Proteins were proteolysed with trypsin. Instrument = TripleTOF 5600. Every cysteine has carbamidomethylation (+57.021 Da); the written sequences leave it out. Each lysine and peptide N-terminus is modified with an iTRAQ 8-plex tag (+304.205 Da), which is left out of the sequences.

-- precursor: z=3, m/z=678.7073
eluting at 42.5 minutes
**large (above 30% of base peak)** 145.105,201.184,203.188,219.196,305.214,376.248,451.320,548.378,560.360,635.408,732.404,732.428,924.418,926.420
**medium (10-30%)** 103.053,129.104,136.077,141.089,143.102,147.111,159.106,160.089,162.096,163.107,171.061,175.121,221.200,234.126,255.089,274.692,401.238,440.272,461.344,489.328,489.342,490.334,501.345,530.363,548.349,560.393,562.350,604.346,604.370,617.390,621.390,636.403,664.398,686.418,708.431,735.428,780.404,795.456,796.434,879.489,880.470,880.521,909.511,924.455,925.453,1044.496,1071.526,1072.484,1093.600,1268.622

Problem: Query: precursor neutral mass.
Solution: M = (m/z − 1.00728) × 3 = 2033.100 Da.

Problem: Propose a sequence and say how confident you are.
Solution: ALDQFVNFSEQK [firm, 99%]

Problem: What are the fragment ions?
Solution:
451.320	y1
708.431	y3
795.456	y4
376.248	b1
489.328	b2
604.370	b3
732.428	b4
879.489	b5
562.350	y2-NH3
461.344	a2
305.214	tag ion

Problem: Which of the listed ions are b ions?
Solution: b1, b2, b3, b4 and b5.

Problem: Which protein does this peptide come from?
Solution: Structural maintenance of chromosomes protein 3 (Smc3, Q9CW03), residues 986 to 997.